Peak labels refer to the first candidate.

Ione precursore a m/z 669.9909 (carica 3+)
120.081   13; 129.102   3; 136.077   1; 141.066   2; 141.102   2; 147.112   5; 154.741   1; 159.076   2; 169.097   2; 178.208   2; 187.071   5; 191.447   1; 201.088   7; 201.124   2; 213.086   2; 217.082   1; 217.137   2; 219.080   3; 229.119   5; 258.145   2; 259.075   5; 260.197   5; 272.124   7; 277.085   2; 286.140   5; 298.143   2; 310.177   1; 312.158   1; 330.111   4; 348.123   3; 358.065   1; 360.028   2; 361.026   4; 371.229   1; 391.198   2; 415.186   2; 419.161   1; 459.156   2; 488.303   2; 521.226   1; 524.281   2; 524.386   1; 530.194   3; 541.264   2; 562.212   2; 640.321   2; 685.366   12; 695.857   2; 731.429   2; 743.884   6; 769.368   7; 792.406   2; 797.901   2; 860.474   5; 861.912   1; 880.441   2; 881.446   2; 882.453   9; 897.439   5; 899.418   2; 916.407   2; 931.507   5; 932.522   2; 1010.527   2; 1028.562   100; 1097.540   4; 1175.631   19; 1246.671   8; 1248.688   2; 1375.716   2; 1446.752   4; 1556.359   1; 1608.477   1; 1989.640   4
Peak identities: 147.112 [y1+]; 260.197 [y2+]; 488.303 [y4+]; 731.429 [y6+]; 860.474 [y7+]; 931.507 [y8+]; 1028.562 [y9+]; 1175.631 [y10+]; 1246.671 [y11+]; 1375.716 [y12+]; 1446.752 [y13+]; 861.912 [y15++]; 187.071 [b2+]; 286.140 [b3+]; 415.186 [b4+]; 562.212 [b5+]; 129.102 [y1-H2O+]; 371.229 [y3-H2O+]; 916.407 [b9-CH4SO+]; 159.076 [a2+]; 258.145 [a3+]; 141.102 [internal PA-CO]; 169.097 [internal PA]; 201.088 [internal AE]; 201.124 [internal VE-CO]; 219.080 [internal M[Oxidation]A]; 229.119 [internal VE]; 259.075 [internal EM[Oxidation]-H2O]; 272.124 [internal AEA]; 277.085 [internal EM[Oxidation]]; 330.111 [internal EM[Oxidation]A-H2O]; 348.123 [internal EM[Oxidation]A]; 419.161 [internal M[Oxidation]AEA]; 541.264 [internal PAEDK]; 120.081 [immonium F]
ID: ADVEM[Oxidation]AEAFPAEDKVELK 99%
Modifications: oxidation on M5
Mass error: +0.1 ppm
Bonds covered: 14 of 17
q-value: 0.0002
Source protein: Uncharacterized protein LOC113501910 isoform X1 (LOC113501910, A0A7E5WED3)

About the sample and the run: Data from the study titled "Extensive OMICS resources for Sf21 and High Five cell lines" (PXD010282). The study's record names Spodoptera frugiperda and Trichoplusia ni. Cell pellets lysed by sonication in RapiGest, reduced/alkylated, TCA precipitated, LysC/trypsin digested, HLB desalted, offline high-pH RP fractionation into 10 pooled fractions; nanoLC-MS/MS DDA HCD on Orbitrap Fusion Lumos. Protease: trypsin. Peaks come from MaxQuant's processed lists, in which most multiply charged fragments are given as 1+.